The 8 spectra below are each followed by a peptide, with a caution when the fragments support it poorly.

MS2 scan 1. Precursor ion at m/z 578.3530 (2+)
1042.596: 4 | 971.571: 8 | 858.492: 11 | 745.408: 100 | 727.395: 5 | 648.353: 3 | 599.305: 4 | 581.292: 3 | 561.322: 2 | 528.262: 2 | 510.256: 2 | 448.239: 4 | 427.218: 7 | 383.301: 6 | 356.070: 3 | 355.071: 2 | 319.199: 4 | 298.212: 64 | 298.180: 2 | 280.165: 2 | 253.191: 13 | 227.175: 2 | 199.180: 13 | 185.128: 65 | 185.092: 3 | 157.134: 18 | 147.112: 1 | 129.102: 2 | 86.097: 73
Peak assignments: imm L/I 86.097, y1-H2O 129.102, y1 147.112, a2 157.134, int. PS 185.092, b2 185.128, int. LI-CO 199.180, int. LI 227.175, b3 298.212, y3 319.199, int. PSIE 427.218, y4 448.239, int. PSIET 528.262, y5 561.322, int. PSIETA 599.305, y6 648.353, y7-H2O 727.395, y7 745.408, y8 858.492, y9 971.571, y10 1042.596
Peptide candidates:
1. IALIPSIETAK	99%

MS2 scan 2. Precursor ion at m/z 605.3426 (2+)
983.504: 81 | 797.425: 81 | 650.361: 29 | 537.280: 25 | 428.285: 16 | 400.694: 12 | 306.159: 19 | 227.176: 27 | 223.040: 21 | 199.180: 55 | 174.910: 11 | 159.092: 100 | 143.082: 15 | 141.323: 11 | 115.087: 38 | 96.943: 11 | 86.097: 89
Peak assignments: imm L/I 86.097, imm W 159.092, a2 199.180, b2 227.176, y5 537.280, y6 650.361, y7 797.425, y8 983.504
Peptide candidates:
1. LLWFLFAGSR	90%

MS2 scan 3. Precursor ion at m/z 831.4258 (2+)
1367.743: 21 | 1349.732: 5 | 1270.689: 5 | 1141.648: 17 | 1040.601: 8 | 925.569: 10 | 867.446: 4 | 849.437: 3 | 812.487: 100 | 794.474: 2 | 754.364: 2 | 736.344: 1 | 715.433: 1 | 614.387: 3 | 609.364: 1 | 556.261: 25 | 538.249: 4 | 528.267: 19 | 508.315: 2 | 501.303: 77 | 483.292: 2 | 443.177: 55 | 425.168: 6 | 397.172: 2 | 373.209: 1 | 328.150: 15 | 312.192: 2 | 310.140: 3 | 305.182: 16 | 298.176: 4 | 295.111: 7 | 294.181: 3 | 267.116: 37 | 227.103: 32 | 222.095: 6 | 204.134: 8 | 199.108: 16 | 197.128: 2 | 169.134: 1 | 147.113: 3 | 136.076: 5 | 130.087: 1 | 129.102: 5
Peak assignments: y1-H2O 129.102, y1-NH3 130.087, imm Y 136.076, y1 147.113, int. PV-CO 169.134, int. PV 197.128, int. PT 199.108, y2 204.134, int. PE 227.103, a2 267.116, int. IPT-H2O 294.181, b2 295.111, int. PVT 298.176, y3 305.182, int. PET-H2O 310.140, int. IPT 312.192, int. PET 328.150, int. PETD 443.177, y5-H2O 483.292, y5 501.303, int. PTIPV 508.315, int. PETDI 556.261, int. PTIPVT 609.364, y6 614.387, y7 715.433, y8-H2O 794.474, y8 812.487, y9 925.569, y10 1040.601, y11 1141.648, y12 1270.689, y13-H2O 1349.732, y13 1367.743
Peptide candidates:
1. MYPETDIPTIPVTGK	99%

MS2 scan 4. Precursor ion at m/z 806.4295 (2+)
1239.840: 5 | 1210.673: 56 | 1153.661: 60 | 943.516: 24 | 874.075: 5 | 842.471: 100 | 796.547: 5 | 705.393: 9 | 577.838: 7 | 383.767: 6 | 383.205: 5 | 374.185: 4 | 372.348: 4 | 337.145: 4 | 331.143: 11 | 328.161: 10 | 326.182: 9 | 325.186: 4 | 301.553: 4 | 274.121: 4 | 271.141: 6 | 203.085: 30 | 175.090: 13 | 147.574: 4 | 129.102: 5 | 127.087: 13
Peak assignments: y1-H2O 129.102, a2 175.090, b2 203.085, b3 274.121, b4 331.143, y14++ 705.393, y7 842.471, y8 943.516, y10 1153.661, y11 1210.673
Peptide candidates:
1. AMAGAGPLTPEELARK	90%

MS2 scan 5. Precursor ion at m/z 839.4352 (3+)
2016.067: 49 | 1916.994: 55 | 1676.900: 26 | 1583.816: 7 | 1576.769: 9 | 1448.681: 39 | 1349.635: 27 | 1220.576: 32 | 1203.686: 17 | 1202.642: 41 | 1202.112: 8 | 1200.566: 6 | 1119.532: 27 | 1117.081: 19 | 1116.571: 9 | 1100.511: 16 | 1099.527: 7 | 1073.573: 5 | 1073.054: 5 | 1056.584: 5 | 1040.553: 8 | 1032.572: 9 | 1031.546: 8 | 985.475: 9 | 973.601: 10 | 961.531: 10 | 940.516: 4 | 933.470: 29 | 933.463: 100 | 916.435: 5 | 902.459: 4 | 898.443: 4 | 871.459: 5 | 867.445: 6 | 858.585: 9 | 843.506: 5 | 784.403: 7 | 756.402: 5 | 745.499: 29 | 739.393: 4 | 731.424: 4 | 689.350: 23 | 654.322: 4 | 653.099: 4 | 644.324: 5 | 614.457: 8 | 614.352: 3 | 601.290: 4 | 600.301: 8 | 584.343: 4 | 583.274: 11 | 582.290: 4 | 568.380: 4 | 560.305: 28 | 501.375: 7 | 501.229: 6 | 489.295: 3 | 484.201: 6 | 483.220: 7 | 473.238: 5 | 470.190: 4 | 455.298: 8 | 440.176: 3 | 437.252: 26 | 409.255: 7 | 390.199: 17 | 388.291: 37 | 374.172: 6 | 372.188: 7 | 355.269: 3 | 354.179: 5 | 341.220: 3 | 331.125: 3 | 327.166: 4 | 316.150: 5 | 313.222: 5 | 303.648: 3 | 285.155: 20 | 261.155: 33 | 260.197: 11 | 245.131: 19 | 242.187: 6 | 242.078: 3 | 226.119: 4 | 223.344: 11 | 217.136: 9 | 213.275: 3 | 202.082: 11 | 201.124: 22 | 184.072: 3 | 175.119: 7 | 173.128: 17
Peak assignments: int. NS-H2O 184.072, int. NS 202.082, y2 261.155, b3 285.155, int. SEV 316.150, int. NSE 331.125, int. VIAG 341.220, b4-H2O 354.179, b4 372.188, int. EPF 374.172, y3 390.199, a5 473.238, b5-H2O 483.220, b5-NH3 484.201, b5 501.229, y5 560.305, b6-H2O 582.290, b6-NH3 583.274, b12++ 584.343, b6 600.301, y6 689.350, y17++ 902.459, y8-NH3 916.435, y8 933.470, b10 940.516, y20++ 1073.054, y21++ 1116.571, y21++ isotope 1117.081, y10 1119.532, y23++ 1202.112, y11 1220.576, y12 1349.635, y13 1448.681, y14 1576.769, b16 1583.816, y18 1916.994, y19 2016.067
Peptide candidates:
1. LGNSEVIAGVKVETGEPFEGLENK	99%

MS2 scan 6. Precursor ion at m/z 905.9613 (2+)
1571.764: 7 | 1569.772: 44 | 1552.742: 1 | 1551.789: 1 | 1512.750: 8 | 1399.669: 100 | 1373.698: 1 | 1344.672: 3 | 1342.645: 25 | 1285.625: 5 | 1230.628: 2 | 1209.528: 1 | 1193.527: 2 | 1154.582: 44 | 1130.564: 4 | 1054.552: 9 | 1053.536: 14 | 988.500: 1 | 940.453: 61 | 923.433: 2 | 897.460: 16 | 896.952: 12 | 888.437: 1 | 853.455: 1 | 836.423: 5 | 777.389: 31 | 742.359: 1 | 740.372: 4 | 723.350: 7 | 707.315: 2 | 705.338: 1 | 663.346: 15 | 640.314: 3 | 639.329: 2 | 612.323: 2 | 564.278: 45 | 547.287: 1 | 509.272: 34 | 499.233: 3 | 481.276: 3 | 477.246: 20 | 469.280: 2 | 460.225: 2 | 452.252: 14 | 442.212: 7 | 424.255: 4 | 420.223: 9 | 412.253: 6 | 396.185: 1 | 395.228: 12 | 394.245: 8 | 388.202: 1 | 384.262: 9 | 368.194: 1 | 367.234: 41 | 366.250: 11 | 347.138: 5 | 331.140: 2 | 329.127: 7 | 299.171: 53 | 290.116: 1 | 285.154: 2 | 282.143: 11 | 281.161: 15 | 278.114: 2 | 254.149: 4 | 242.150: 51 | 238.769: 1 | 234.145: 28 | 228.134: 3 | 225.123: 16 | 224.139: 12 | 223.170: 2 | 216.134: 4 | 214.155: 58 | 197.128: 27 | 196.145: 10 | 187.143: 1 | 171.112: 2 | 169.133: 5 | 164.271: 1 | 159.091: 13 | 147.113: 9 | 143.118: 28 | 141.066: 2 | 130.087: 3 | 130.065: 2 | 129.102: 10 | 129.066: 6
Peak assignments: y1-H2O 129.102, y1-NH3 130.087, int. LG-CO 143.118, y1 147.113, imm W 159.091, int. LG 171.112, a2 214.155, y2-H2O 216.134, b2-H2O 224.139, b2-NH3 225.123, int. GIG 228.134, y2 234.145, b2 242.150, int. YN 278.114, b3-H2O 281.161, b3-NH3 282.143, int. GIGG 285.154, int. GMT 290.116, b3 299.171, int. SGW 331.140, int. GGMT 347.138, a4 384.262, b4-H2O 394.245, b4-NH3 395.228, b4 412.253, y3 420.223, b5-NH3 452.252, b5 469.280, y4 477.246, b6-NH3 509.272, y5 564.278, b7-H2O 639.329, b7-NH3 640.314, y6 663.346, b8-H2O 740.372, y7 777.389, b9-H2O 853.455, prec-H2O++ 896.952, prec-H2O++ isotope 897.460, y8-NH3 923.433, y8 940.453, y9 1053.536, b11-H2O 1130.564, y10 1154.582, b12-NH3 1230.628, y11 1285.625, y12 1342.645, b14-H2O 1373.698, y13 1399.669, y14 1512.750, y15-NH3 1552.742, y15 1569.772
Peptide candidates:
1. QLGIGGMTIYNVSGWSK	99%

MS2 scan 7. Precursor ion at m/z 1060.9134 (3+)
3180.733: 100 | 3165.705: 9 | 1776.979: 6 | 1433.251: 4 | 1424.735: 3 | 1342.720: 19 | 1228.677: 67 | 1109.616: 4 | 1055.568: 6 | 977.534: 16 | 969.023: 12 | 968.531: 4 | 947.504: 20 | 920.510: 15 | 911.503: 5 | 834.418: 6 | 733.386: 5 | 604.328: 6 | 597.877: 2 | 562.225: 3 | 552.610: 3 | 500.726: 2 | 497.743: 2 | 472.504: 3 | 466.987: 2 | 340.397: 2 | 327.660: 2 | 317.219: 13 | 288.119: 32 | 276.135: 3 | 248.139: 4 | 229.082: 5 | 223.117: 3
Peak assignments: a2 248.139, b2 276.135, int. TAD 288.119, y3 317.219, y6 604.328, y8 834.418, b17-NH3++ 911.503, y9 947.504, y12 1228.677, y13 1342.720, prec 3180.733
Peptide candidates:
1. QFSSEKPRPLIAELGGKNPAIITETADLGK	90%

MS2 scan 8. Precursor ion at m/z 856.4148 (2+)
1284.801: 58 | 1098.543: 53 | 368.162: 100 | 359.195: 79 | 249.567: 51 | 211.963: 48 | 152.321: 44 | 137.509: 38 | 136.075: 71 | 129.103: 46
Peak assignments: y1-H2O 129.103, imm Y 136.075, y3 359.195, b3 368.162, y9 1098.543
Peptide candidates:
1. GFYFVAPDRHYPDK	60%
2. anything else	40%

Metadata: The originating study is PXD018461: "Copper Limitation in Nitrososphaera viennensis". The sample derives from Nitrososphaera viennensis EN76. Digested with trypsin. Data were collected on Q Exactive Plus. Fragments with a clear isotope pattern were recalculated as singly charged ions.